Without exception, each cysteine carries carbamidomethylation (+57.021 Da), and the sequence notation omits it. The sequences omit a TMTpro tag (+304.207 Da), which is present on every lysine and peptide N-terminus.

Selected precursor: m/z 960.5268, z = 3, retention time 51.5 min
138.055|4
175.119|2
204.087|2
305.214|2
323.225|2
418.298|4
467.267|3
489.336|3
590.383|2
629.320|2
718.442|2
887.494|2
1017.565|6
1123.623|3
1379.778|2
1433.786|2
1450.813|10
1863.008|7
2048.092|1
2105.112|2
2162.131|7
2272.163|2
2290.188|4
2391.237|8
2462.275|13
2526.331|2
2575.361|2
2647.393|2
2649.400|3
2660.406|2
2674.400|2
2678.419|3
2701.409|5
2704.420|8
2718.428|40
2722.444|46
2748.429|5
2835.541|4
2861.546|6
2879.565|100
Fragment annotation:
y1 175.12
intact tag 305.21
b1 418.30
b2 489.34
b3 590.38
b4 718.44
y8 887.49
b8 1017.57
y10-NH3 1123.62
y13 1379.78
y14-NH3 1433.79
y14 1450.81
y18 1863.01
y20 2048.09
y21 2105.11
y22 2162.13
y23-H2O 2272.16
y23 2290.19
y24 2391.24
y25 2462.28
precursor 2879.57
Peptide candidates:
  LATQGGGQPSVEAPAAPRPTATQLTR, probability 90%
Cleavages seen: 11 of 25
Specificity: one end was not made by the enzyme
Stretches of unproven order: G7-Q8, P9-E12, P14-R18, P19-T25

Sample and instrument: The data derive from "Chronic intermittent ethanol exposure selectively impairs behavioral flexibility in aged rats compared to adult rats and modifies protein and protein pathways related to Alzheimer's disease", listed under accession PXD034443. The sample originates from Rattus norvegicus. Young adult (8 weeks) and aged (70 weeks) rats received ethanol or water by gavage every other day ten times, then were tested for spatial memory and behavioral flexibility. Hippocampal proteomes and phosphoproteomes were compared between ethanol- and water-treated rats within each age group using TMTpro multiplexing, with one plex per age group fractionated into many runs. Experimental condition: material: hippocampus; time: aged (70 weeks old at start); tmt mix: ethanol gavage and water gavage rats; fraction: 2. Proteins were cut into peptides with trypsin. Which instrument? Q Exactive HF.